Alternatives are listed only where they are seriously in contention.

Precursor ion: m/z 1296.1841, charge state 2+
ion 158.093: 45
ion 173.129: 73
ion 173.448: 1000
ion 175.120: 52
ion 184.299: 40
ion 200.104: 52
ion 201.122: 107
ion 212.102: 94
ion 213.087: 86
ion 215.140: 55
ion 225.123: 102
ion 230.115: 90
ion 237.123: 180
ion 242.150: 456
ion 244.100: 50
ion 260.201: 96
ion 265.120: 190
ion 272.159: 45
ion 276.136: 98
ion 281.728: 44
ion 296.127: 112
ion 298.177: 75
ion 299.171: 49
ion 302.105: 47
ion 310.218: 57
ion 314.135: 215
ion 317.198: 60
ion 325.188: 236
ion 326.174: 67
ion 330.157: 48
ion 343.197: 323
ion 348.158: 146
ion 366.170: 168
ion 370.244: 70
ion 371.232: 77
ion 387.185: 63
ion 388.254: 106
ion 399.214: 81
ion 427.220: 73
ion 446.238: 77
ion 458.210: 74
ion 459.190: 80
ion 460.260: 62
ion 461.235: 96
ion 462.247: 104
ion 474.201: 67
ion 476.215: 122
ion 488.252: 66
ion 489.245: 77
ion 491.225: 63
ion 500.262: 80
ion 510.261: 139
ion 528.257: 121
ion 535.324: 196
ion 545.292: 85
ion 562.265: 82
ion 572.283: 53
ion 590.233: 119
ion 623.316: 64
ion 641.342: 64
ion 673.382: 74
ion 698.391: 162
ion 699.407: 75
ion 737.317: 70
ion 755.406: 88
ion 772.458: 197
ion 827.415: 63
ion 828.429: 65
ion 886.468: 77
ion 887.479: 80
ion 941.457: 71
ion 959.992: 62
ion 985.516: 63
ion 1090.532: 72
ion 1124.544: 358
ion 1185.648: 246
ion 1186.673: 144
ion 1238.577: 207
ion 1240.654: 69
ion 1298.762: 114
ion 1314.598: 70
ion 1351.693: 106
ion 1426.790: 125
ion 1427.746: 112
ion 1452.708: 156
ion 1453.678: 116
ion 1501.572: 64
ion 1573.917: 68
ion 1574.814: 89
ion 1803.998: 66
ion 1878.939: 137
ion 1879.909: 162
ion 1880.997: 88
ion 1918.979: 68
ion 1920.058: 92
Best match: SLAQFQNTQFQIANLDVKVEAAR - probable
PTMs: none; Elemental formula: C114H183N33O36; Theoretical neutral mass: 2590.3503 Da; Matched intensity: 12%; Species: Fusobacterium nucleatum; Order not fixed by the main ion series: S1-L2, Q4-F10, A13-L15, K18-V19
Peak labels: y1 at 175.120, y3 at 317.198, y4 at 446.238, y7 at 772.458, y8 at 887.479, y11 at 1185.648, y12 at 1298.762, y13 at 1426.790, b2 at 201.122, b3 at 272.159, b17 at 1918.979, y1-NH3 at 158.093, a2 at 173.129

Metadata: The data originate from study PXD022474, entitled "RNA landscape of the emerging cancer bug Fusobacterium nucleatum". Source species: Fusobacterium nucleatum subsp. nucleatum ATCC 23726. The study maps the RNA landscape of Fusobacterium nucleatum and tests the regulatory sRNA FoxI by proteomics. Total protein or outer membrane fractions were analysed from bacteria carrying an empty vector, a FoxI overexpression plasmid, or a plasmid expressing the mutant FoxI-3C, with a gel region of interest analysed. Conditions of this sample: strain: ATCC 23726. Enzymatic digestion was performed using trypsin. Fragmentation was carried out by HCD, with Orbitrap Fusion as the instrument.